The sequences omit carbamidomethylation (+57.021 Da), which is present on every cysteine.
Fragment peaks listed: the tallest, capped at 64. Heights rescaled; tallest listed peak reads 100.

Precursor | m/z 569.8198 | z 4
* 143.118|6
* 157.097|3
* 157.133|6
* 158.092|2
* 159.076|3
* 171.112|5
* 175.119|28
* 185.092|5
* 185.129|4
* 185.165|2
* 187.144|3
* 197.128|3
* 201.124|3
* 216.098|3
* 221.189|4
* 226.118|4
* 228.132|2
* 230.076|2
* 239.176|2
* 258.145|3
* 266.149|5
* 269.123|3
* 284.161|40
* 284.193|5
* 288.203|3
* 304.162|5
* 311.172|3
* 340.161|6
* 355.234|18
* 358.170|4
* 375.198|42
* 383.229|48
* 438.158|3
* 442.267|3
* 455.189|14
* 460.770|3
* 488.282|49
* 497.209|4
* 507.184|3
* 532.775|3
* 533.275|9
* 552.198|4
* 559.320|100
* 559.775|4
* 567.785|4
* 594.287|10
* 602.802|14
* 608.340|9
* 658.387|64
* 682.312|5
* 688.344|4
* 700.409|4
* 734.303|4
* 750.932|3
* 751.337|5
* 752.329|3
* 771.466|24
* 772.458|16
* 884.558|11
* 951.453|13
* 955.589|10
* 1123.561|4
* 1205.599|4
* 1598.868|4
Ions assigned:
559.320 y5
658.387 y6
488.282 y4
383.229 b4
375.198 y3
284.161 b3
175.119 y1
771.466 y7
355.234 a4
772.458 y7 isotope
455.189 int(PGAND)
951.453 b10
884.558 y8
955.589 y9
608.340 b7
340.161 int(PGAN)
157.133 int(AL-CO)
143.118 int(AV-CO)
171.112 int(AV)
304.162 y2
284.193 int(VAL)
266.149 b3-H2O
185.092 b2
226.118 int(PGA)
358.170 y3-NH3
185.129 int(AL)
157.097 a2
258.145 int(SAV)
197.128 int(PV)
159.076 int(SA)
201.124 int(LS)
158.092 y1-NH3
230.076 int(ND)
228.132 int(NL)
Suggested sequence: SPVVPGANDNLSAVALLVALAER
Confidence: 0.99
Monoisotopic mass: 2275.2536 Da
Precursor mass error: -1.5 ppm
Matched intensity: 81%
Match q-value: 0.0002

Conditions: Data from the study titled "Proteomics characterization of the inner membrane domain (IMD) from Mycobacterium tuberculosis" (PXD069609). The biological source of the sample is Mycobacterium tuberculosis TBR27. The sample: material: inner membrane domain fraction; medium: Middlebrook 7H9 with OADC. Digest: trypsin. Acquired on Q Exactive.